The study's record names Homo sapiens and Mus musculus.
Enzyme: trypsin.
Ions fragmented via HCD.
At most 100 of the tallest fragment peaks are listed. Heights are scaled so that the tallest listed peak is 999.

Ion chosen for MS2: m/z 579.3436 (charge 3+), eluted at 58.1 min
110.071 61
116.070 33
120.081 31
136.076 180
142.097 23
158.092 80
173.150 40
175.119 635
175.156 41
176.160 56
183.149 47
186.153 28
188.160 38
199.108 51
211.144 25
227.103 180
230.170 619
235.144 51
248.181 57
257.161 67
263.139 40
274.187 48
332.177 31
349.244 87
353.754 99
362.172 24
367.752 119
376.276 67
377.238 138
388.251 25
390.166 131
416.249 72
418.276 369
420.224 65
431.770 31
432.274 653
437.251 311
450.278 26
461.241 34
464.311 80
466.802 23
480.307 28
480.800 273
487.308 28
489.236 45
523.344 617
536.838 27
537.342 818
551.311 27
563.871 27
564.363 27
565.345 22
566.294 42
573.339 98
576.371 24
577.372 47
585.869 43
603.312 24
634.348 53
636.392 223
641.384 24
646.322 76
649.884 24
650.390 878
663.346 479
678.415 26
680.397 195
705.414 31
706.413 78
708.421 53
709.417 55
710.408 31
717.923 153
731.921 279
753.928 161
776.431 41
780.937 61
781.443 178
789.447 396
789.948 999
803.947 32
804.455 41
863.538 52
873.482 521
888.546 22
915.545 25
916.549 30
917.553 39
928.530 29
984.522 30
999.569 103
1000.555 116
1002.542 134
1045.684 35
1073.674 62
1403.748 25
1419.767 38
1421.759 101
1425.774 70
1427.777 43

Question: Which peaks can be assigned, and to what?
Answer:
mz,ion
175.119,y1 +R
274.187,y2 +V
437.251,y3 +Y
566.294,y4 +E
663.346,y5 +P
332.177,y5++
776.431,y6 +L
873.482,y7 +P
680.397,y9++ +K[TMT6plex]E
377.238,b1 +[TMT6plex]-F
367.752,b2++ +K[TMT6plex]
863.538,b3 +E
432.274,b3++
480.800,b4++ +P
1073.674,b5 +L
537.342,b5++
585.869,b6++ +P
650.390,b7++ +E
731.921,b8++ +Y
158.092,y1-NH3
257.161,y2-NH3
420.224,y3-NH3
646.322,y5-NH3
984.522,y8-H2O
641.384,b7-H2O++
349.244,a1
1045.684,a5
573.339,precursor-H2O+++
183.149,int PL-CO
199.108,int EP-CO
211.144,int PL
227.103,int EP
235.144,int YV-CO
263.139,int YV
390.166,int PEY
487.308,int K[TMT6plex]E
489.236,int PEYV
120.081,imm. F
136.076,imm. Y
230.170,intact tag

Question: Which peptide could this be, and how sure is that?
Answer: [TMT6plex]-FK[TMT6plex]EPLPEYVR, firm, 99%